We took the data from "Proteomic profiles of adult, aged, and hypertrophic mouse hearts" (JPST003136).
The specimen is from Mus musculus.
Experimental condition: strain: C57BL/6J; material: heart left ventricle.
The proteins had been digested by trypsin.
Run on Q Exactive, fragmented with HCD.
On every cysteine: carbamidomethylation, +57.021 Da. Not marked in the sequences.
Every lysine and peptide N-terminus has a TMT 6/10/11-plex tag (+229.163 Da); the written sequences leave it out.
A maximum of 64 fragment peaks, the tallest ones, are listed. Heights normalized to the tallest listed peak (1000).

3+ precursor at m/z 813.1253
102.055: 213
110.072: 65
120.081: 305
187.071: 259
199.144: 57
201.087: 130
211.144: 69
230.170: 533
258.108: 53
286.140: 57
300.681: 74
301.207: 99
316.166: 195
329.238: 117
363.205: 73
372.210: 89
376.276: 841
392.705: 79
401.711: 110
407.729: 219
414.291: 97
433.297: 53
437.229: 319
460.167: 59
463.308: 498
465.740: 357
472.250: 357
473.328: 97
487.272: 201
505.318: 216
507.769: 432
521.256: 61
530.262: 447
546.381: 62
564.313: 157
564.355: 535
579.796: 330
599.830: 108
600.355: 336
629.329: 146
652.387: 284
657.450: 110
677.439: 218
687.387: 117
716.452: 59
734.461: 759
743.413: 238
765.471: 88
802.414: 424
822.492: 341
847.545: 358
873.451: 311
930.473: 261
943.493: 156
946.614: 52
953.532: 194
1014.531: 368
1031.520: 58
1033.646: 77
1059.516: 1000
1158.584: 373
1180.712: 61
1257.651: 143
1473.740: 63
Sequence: DAALSDAGEVVFSVLGLTSK
Match probability: 0.99
Could also be: nothing close
Mods: only the fixed ones; Calculated mass: 2436.3518 Da; Intensity explained: 56%; Bond coverage: 17 of 19; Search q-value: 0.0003; Protein: Obscurin (Obscn, A2AAJ9); Residues whose order the peaks leave open: D1-A3
Matched peaks: b9 = 1059.52, y1 = 376.28, y5 = 734.46, y3 = 564.36, tag ion = 230.17, y2 = 463.31, b6 = 802.41, b10 = 1158.58, y6 = 847.55, b4 = 600.36, b7 = 873.45, imm. F = 120.08, b8 = 930.47, int(DA) = 187.07, y4 = 677.44, imm. E = 102.06, b3 = 487.27, b11 = 1257.65, b5 = 687.39, y8 = 1033.65, b13-18 = 1473.74, y9 = 1180.71, y5-18 = 716.45, a9 = 1031.52, int(GEV) = 286.14, int(VV) = 199.14, int(AGE) = 258.11, y7 = 946.61
Likely also present: VPSTEAEALASSLMGLFEK, 3+, precursor 813.45. Ions: y2 = 505.32, y3 = 652.39, b5 = 743.41, y4 = 765.47, y5 = 822.49, b7 = 943.49, y6 = 953.53, b8 = 1014.53